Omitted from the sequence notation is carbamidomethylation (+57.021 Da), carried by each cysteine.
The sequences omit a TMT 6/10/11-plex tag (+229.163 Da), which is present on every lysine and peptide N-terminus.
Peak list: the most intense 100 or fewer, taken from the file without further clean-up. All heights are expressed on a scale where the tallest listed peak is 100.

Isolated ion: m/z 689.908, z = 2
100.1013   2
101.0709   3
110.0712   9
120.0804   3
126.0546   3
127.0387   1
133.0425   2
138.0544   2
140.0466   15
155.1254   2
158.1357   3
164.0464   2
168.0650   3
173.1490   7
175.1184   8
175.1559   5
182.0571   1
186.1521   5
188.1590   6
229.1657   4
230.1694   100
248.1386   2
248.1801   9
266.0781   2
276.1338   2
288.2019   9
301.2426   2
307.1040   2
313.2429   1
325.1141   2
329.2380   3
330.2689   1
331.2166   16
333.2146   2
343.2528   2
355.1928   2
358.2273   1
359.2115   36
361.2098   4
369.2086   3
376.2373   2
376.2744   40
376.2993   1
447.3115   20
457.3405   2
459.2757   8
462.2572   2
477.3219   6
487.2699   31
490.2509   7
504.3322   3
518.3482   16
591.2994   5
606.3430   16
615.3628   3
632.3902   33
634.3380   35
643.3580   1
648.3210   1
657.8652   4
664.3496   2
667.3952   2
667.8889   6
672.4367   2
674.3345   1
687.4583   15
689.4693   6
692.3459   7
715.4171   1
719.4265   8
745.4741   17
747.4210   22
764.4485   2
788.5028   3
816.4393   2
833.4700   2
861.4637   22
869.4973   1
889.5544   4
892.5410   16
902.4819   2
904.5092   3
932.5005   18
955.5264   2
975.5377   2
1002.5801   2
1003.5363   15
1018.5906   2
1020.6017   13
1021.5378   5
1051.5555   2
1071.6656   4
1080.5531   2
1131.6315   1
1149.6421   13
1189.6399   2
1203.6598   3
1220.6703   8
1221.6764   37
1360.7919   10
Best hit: METTPLTK
Assignment confidence: probable
Molecular formula: C55[13C]8H109N11[15N]2O18S
Explained intensity: 27%
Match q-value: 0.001
Taxon: Nematostella vectensis
Residues the ladder does not order: P5-L6
Labelled peaks: 230.1694 is cleaved tag, 333.2146 is a1+, 361.2098 is b1+, 376.2744 is y1+, 462.2572 is a2+, 477.3219 is y2+, 490.2509 is b2+, 591.2994 is b3+, 664.3496 is a4+, 674.3345 is b4-H2O+, 687.4583 is y4+, 692.3459 is b4+, 788.5028 is y5+, 889.5544 is y6+, 902.4819 is b6+, 975.5377 is a7+, 1003.5363 is b7+, 1018.5906 is y7+

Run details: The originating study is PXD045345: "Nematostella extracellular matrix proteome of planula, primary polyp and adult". Organism: Nematostella vectensis. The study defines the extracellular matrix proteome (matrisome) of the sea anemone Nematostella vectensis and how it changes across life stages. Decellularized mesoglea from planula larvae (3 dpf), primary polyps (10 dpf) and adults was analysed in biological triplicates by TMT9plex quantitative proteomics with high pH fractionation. Conditions of this sample: material: decellularized mesoglea (extracellular matrix). Enzyme used for proteolysis: trypsin. The mass spectrometer used for acquisition was Q Exactive.